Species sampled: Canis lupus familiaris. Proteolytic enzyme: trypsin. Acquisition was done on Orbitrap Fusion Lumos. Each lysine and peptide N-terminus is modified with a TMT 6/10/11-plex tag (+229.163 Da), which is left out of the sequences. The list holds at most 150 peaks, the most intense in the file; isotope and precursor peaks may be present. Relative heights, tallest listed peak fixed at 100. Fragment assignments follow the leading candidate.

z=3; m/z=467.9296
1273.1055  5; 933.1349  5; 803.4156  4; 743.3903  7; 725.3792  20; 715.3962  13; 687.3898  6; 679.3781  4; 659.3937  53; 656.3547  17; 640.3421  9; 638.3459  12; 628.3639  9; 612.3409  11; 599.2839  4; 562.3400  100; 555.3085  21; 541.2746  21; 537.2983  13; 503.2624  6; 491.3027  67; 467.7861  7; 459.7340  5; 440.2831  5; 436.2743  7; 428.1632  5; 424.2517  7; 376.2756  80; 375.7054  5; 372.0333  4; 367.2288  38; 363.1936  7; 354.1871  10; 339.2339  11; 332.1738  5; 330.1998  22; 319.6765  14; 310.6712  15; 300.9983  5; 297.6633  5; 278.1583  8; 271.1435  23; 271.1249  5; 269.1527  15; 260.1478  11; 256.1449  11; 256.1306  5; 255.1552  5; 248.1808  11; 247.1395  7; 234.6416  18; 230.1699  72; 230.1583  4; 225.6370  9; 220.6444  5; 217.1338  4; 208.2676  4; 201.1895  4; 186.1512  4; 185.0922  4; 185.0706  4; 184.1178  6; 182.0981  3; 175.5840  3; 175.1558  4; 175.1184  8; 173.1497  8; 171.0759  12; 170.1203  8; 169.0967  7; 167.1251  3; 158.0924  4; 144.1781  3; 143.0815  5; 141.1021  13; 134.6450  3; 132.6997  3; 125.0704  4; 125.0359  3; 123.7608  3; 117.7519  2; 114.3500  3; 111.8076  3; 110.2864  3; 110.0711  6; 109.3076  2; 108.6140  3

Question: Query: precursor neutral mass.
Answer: Taking the proton mass 1.00728 off the m/z and then multiplying by 3 gives 1400.767 Da.

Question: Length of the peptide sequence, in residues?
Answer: The peptide is 9 residues long.

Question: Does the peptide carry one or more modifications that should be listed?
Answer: No, nothing to report.

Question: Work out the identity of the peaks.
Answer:
376.28: y1
491.30: y2
562.34: y3
659.39: y4
330.20: y4(2+)
367.23: b1
184.12: b1(2+)
234.64: b2(2+)
555.31: b3
278.16: b3(2+)
656.35: b4
743.39: b5
225.64: b2-18(2+)
537.30: b3-18
269.15: b3-18(2+)
638.35: b4-18
319.68: b4-18(2+)
725.38: b5-18
363.19: b5-18(2+)
339.23: a1
440.28: a2
628.36: a4
715.40: a5
141.10: internal PA-28
169.10: internal PA
185.09: internal SP
256.13: internal SPA
110.07: H immonium
230.17: tag ion

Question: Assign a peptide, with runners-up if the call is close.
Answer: HTSTSPADK, 99%

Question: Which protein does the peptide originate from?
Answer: Aldehyde dehydrogenase 4 family member A1 (ALDH4A1, A0A8C0MUF2), residues 1757 to 1765 (not unique: other genes encoding it, 1).

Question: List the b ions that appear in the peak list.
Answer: b1, b2, b3, b4 and b5.

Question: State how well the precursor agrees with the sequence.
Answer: From the calculated m/z, 467.9295, an error of +0.3 ppm follows.

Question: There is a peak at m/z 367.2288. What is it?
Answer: The ion at m/z 367.2288 is b1, corresponding to the first residue (H), charge 1+.